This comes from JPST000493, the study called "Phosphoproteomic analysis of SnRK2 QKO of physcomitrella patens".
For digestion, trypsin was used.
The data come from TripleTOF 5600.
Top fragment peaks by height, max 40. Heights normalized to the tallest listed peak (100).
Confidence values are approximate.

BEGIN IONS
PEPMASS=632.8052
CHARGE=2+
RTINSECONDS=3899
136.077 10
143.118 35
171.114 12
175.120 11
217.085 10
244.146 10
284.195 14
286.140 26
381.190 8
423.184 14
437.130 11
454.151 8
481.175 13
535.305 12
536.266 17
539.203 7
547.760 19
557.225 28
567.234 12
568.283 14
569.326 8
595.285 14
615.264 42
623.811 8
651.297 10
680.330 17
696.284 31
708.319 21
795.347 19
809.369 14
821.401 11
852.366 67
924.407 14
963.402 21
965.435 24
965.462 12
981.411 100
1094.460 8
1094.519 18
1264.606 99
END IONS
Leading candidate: GLIGDIIC[+305.0682]R
Posterior probability: 90%
Formula: C51H89N15O18S2
Calculated mass: 1263.5951 Da
Precursor error: +0.6 ppm
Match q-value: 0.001
What each peak is:
| m/z | ion |
|---|---|
| 981.411 | y6 |
| 1264.606 | prec |
| 143.118 | a2 |
| 696.284 | y3 |
| 286.140 | internal IGD |
| 963.402 | y6-H2O |
| 547.760 | y7++ |
| 1094.519 | y7 |
| 284.195 | b3 |
| 595.285 | y8-H2O++ |
| 809.369 | y4 |
| 924.407 | y5 |
| 171.114 | b2 |
| 175.120 | y1 |
| 569.326 | b6 |
| 623.811 | prec-H2O++ |